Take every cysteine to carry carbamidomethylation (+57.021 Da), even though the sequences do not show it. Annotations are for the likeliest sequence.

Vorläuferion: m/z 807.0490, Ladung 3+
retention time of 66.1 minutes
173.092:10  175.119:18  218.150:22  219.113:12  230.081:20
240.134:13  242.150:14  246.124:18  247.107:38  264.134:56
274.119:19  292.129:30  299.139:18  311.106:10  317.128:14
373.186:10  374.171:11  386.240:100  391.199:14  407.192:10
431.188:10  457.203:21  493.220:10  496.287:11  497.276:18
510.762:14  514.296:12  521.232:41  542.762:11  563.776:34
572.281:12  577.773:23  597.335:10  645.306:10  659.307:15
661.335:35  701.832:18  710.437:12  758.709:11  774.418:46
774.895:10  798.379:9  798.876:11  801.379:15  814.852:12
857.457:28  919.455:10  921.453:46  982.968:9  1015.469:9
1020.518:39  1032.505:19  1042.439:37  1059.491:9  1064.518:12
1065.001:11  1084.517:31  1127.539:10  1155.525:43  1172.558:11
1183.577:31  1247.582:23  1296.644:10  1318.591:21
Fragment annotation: y2 +AK (218.150) | y4 +PA (386.240) | y5 +Q (514.296) | y8 +M(diox)LM (921.453) | y9 +Y (1084.517) | y9²⁺ (542.762) | y10 +Y (1247.582) | b2 +QY (292.129) | b3 +V (391.199) | b12 (1172.558) | y5-NH3 (497.276) | b2-H2O (274.119) | b3-H2O (373.186) | b3-NH3 (374.171) | b6-H2O (572.281) | b9-H2O²⁺ (457.203) | b11-NH3 (1042.439) | b11-H2O²⁺ (521.232) | b12-NH3 (1155.525) | b12-H2O²⁺ (577.773) | b13-NH3 (1318.591) | b13-H2O²⁺ (659.307) | a2 (264.134) | precursor-NH3³⁺ (801.379) | int(PAA) (240.134) | int(AGI) (242.150)
Peptide: QYVGAAHGM(ox)AGIYYM(diox)LMQPAAK
ID confidence: 25%
Other possibilities: QYVGAAHGM(ox)AGIYYMLM(diox)QPAAK - 15%

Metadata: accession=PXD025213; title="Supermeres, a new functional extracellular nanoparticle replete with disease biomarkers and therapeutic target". Derived from Homo sapiens. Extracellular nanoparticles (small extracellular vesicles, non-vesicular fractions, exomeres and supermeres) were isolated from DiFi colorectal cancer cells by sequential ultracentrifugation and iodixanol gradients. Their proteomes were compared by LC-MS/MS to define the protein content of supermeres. The peptides come from proteins digested with trypsin. Instrument: Q Exactive Plus; fragmentation: HCD.